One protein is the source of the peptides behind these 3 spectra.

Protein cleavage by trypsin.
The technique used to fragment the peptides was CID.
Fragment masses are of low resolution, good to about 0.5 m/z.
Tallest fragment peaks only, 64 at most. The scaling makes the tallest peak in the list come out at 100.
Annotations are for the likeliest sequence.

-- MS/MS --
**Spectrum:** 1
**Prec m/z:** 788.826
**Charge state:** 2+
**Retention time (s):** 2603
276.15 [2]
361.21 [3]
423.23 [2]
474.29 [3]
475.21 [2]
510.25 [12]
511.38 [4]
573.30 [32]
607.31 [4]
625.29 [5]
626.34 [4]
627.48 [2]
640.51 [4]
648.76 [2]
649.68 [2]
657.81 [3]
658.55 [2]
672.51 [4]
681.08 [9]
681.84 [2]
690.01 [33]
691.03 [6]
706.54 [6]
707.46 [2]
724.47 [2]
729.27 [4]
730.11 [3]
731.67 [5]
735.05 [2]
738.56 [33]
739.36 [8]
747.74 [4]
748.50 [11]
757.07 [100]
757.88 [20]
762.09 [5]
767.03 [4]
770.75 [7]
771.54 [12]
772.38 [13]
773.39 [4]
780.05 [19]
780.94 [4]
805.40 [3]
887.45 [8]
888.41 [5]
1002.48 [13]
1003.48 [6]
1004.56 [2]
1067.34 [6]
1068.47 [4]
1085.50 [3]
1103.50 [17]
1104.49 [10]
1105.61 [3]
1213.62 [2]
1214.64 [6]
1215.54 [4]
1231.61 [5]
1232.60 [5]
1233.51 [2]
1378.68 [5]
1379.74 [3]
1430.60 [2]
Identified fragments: {"276.15": "y2+ +EK", "423.23": "y3+ +F", "510.25": "y4+ +S", "625.29": "y5+ +D", "772.38": "y6+ +F", "887.45": "y7+ +D", "1002.48": "y8+ +D", "1103.50": "y9+ +T", "1231.61": "y10+ +Q", "1378.68": "y11+ +M[+15.9949]", "690.01": "y11++", "738.56": "y12++ +P", "474.29": "b4+", "805.40": "b7+ +TDD", "1067.34": "b9+ +FD", "1430.60": "b12+ +SFE", "1085.50": "y9-H2O+", "1213.62": "y10-H2O+", "681.08": "y11-H2O++", "780.05": "p-H2O++", "511.38": "y4+ 13C", "773.39": "y6+ 13C", "888.41": "y7+ 13C", "1003.48": "y8+ 13C", "1068.47": "b9+ 13C", "1104.49": "y9+ 13C", "1232.60": "y10+ 13C", "1379.74": "y11+ 13C"}
Best candidate: TPM[+15.9949]QTDDFDSFEK (99%)

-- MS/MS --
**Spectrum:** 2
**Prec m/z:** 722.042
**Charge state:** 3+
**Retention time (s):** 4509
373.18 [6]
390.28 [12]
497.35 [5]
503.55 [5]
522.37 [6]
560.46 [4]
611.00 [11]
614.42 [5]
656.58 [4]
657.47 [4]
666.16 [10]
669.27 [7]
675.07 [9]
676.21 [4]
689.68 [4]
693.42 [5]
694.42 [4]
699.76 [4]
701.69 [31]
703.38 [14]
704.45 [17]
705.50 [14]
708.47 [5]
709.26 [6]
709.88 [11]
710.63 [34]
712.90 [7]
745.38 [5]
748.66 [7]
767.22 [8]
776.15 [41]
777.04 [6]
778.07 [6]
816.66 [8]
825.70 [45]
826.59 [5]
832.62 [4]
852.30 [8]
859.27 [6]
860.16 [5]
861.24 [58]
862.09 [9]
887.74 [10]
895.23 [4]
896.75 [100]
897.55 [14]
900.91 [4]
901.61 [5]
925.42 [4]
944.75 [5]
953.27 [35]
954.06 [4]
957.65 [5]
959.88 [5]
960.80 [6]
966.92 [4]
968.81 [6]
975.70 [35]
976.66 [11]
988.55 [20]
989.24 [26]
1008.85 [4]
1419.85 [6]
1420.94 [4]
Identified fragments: {"669.27": "y6+", "560.46": "y10++", "611.00": "y11++ +T", "675.07": "y12++ +Q", "1419.85": "y13+ +A", "710.63": "y13++", "776.15": "y14++ +M", "825.70": "y15++ +V", "861.24": "y16++ +A", "896.75": "y17++ +A", "953.27": "y18++ +I", "373.18": "b4+", "614.42": "b7+ +AAV", "745.38": "b8+ +M", "748.66": "b15++", "887.74": "y17-H2O++", "497.35": "b6-H2O+", "666.16": "y12-H2O++ or y12-NH3++", "816.66": "y15-H2O++ or b9+", "988.55": "y19++ or y9-H2O+", "1420.94": "y13+ 13C"}
Best candidate: TSAIAAVMAQTIHTVNASSYK (99%)

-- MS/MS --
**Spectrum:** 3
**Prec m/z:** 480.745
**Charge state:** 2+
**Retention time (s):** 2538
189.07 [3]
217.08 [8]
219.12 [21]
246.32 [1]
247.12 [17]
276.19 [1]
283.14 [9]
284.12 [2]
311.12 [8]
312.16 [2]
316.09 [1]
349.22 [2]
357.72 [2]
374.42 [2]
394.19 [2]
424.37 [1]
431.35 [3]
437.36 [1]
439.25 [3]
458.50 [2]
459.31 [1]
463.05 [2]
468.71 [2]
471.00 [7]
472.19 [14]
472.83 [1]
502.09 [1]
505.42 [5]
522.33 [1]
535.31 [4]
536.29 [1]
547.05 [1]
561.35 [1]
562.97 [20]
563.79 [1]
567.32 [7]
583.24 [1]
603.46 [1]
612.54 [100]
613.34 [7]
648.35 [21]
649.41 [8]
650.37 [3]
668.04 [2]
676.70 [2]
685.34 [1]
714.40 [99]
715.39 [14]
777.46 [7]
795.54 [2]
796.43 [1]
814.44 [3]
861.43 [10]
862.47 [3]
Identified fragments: {"439.25": "y3+ +YEK", "567.32": "y4+ +Q", "714.40": "y5+ +F", "861.43": "y6+ +F", "431.35": "y6++", "247.12": "b2+ +VF", "394.19": "b3+ +F", "814.44": "b6+ +QYE", "505.42": "b4-NH3+", "219.12": "a2+", "715.39": "y5+ 13C", "862.47": "y6+ 13C"}
Best candidate: VFFQYEK (99%)

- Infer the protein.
  MutS domain V (SAMN02745229_01046, A0A1M5WK65, Butyrivibrio fibrisolvens).

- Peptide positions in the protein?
  TPMQTDDFDSFEK (105-117), VFFQYEK (242-248), TSAIAAVMAQTIHTVNASSYK (384-404).

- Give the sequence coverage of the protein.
  covered=41; length=561 residues; coverage=7%